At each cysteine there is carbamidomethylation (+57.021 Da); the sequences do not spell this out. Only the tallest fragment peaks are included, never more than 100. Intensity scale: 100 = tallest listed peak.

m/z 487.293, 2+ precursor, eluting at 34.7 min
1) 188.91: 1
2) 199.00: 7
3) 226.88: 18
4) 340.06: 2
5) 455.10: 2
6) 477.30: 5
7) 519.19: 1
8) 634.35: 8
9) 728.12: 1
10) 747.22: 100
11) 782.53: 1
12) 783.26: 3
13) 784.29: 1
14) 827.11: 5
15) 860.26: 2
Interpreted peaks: 634.35 y5+ | 747.22 y6+ | 860.26 y7+ | 226.88 b2+ | 340.06 b3+ | 455.10 b4+ | 827.11 b7+ | 199.00 a2+
Proposed sequence: LILDCIVK [high, 99%]
PTMs: only the fixed ones; Molecular formula: C44H80N10O12S; Matched intensity: 91%; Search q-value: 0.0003; Protein match: Small ribosomal subunit protein uS2 (rpsB, B2UPX6); Taxon: Akkermansia muciniphila

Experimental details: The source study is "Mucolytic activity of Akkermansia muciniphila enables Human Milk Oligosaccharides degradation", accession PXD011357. The sample is from Akkermansia muciniphila ATCC BAA-835. Conditions of this sample: strain: Muc T (ATCC BAA-835); material: cells; genotype: wild type; medium: basal medium with 0.5% purified mucin; time: 15 h. Proteolysis: trypsin. MS instrument: LTQ Orbitrap | fragmentation: CID. Fragment tolerance: 0.5 m/z.